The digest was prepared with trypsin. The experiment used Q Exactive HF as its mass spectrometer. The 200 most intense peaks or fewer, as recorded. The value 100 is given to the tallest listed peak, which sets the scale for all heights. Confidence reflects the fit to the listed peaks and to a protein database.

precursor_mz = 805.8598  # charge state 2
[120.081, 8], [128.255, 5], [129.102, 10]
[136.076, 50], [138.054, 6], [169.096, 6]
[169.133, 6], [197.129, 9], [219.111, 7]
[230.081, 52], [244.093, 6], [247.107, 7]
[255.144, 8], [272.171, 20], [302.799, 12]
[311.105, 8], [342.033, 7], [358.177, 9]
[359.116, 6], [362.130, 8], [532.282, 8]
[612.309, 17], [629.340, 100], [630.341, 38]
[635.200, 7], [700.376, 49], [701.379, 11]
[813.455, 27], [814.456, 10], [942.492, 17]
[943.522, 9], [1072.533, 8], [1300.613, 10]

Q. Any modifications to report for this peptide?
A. The answer is yes: oxidation on M2.

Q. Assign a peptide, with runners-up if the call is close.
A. YM[Oxidation]DNEEIAPPYPR
Match confidence: 0.99
Could also be: n/a

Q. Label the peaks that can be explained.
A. 136.076 [imm. Y] | 169.096 [internal-AP] | 244.093 [internal-NE] | 247.107 [b2-CH4SO] | 255.144 [y2-NH3] | 272.171 [y2] | 311.105 [b2] | 358.177 [internal-PPY] | 359.116 [internal-DNE] | 532.282 [y4] | 612.309 [y5-NH3] | 629.340 [y5] | 630.341 [y5 isotope] | 700.376 [y6] | 701.379 [y6 isotope] | 813.455 [y7] | 814.456 [y7 isotope] | 942.492 [y8] | 1300.613 [y11]

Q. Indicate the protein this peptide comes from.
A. Probable dipeptidyl peptidase 4 (dpp4, Q4WPH9, Aspergillus fumigatus), residues 230 to 242 (other genes whose proteins hold it: 6).

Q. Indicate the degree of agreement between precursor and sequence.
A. From the calculated m/z, 805.8614, an error of -2.0 ppm follows.

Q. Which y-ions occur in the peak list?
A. y2, y4, y5, y6, y7, y8 and y11.